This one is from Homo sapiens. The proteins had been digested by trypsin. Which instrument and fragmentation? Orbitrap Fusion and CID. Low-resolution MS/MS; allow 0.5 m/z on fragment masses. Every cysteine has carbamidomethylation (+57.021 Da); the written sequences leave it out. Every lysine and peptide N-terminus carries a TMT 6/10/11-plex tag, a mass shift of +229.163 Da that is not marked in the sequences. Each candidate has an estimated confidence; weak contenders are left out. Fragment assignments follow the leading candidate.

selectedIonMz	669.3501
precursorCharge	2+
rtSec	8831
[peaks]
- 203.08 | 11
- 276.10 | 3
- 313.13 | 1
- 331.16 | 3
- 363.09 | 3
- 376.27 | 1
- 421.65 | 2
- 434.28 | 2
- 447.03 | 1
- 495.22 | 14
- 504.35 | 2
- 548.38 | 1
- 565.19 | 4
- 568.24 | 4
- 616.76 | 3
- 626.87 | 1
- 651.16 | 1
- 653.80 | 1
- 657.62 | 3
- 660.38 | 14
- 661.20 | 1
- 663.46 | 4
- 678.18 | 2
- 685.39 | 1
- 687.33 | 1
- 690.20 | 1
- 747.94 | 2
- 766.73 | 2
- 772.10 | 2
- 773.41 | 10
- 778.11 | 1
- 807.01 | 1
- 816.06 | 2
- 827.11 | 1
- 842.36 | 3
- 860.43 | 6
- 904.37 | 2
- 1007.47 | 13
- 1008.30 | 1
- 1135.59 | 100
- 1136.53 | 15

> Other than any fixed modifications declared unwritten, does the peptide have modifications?
None to report.

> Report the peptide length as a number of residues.
The peptide has 10 residues.

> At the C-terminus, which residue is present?
S, that is, serine.

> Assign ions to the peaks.
1135.59,b8
1136.53,b8 13C
1007.47,b7
203.08,y2
773.41,b5
860.43,b6
565.19,y5
331.16,y3
842.36,b6-H2O
904.37,y8
434.28,b2
1008.30,b7 13C

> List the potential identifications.
GFPEISFQPS (confidence 0.99)

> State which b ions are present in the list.
b2, b5, b6, b7 and b8.

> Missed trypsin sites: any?
Count: 0.

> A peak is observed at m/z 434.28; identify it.
m/z 434.28 is b2: the first 2 residues (GF), charge 1+.